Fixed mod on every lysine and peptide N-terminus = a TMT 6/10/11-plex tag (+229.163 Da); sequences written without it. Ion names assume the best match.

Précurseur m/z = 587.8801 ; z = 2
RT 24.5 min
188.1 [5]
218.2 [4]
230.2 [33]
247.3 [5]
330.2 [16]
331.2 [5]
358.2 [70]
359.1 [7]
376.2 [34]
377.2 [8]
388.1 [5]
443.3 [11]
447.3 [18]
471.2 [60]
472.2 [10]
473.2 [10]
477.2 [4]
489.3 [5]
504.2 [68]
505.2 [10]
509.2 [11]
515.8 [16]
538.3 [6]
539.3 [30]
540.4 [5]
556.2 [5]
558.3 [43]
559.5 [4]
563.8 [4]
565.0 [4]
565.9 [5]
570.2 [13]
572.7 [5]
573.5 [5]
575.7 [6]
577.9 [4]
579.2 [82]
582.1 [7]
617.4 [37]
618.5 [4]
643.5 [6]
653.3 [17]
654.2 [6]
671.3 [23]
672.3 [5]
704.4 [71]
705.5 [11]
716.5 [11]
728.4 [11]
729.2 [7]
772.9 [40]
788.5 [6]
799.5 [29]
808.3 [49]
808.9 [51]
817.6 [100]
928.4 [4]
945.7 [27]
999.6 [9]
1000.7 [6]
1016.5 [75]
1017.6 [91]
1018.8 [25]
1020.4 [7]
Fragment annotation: 376.2 -> y1; 447.3 -> y2; 504.2 -> y3; 617.4 -> y4; 704.4 -> y5; 817.6 -> y6; 358.2 -> b1; 471.2 -> b2; 558.3 -> b3; 671.3 -> b4; 728.4 -> b5; 653.3 -> b4-H2O; 330.2 -> a1; 443.3 -> a2; 643.5 -> a4; 799.5 -> b6 or y6-H2O; 579.2 -> precursor-H2O++; 377.2 -> y1 isotope; 472.2 -> b2 isotope; 505.2 -> y3 isotope; 618.5 -> y4 isotope; 654.2 -> b4-H2O isotope; 672.3 -> b4 isotope; 705.5 -> y5 isotope; 729.2 -> b5 isotope
Top hit: QLSLGAK (99%)
Elemental formula: C47[13C]8H97N11[15N]2O14
Bonds covered: 6 of 6
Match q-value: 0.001
Observed mass: 1173.746 Da
Residues the ladder does not order: none

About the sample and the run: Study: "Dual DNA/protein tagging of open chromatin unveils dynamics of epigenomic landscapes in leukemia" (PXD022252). Taxon: Homo sapiens. Biotin-labelled nuclear lysates enriched on streptavidin beads, on-bead LysC/trypsin digestion, TMT labelling, pooling, basic reversed-phase fractionation into 24 fractions; nanoLC on Accucore C18, Orbitrap Fusion with SPS-MS3 TMT quantification. Conditions of this sample: material: nuclear lysate; extract: streptavidin enrichment of biotin-tagged chromatin proteins. The peptides result from digestion with trypsin. Spectra were recorded on LTQ Orbitrap using CID fragmentation. MS2 resolution: low (0.5 m/z tolerance).